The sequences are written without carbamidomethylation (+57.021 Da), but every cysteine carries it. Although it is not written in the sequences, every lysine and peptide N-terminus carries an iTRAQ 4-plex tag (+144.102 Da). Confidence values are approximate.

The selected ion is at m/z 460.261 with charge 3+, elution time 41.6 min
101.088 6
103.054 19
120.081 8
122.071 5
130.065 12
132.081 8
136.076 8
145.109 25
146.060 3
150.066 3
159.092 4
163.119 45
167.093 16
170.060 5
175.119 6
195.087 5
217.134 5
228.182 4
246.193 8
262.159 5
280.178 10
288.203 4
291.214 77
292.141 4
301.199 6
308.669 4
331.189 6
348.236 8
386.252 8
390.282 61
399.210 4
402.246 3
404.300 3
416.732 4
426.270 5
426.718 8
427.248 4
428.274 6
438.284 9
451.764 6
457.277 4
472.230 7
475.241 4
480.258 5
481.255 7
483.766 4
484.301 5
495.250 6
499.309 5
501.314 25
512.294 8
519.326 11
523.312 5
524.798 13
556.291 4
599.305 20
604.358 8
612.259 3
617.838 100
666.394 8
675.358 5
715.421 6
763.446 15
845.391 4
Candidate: WERPFEVK - 0.99
Modifications: only the fixed ones
Formula: C60[13C]6H99N15[15N]2O15
Matched intensity: 40%
Bonds covered: 6 of 7
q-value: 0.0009
Source protein: Alpha-1-antitrypsin (SERPINA1, P01009)
Residues: 218-225
Taxon: Homo sapiens
Stretches of unproven order: E2-R3
Peak labels: 120.081: immonium F | 145.109: whole tag | 159.092: immonium W | 291.214: y1 | 308.669: b3++ | 331.189: b1 | 390.282: y2 | 451.764: y6-NH3++ | 495.250: b6++ | 501.314: y3-H2O | 519.326: y3 | 524.798: y7++ | 599.305: b3-NH3 | 666.394: y4 | 763.446: y5

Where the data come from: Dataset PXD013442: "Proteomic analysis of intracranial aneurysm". organism=Homo sapiens. The sample: material: brain vessel tissue; groups in itraq mix: control and three intracranial aneurysm subgroups (pooled). Enzymatic digestion was performed using trypsin. Spectra were acquired by HCD fragmentation; the instrument was LTQ Orbitrap.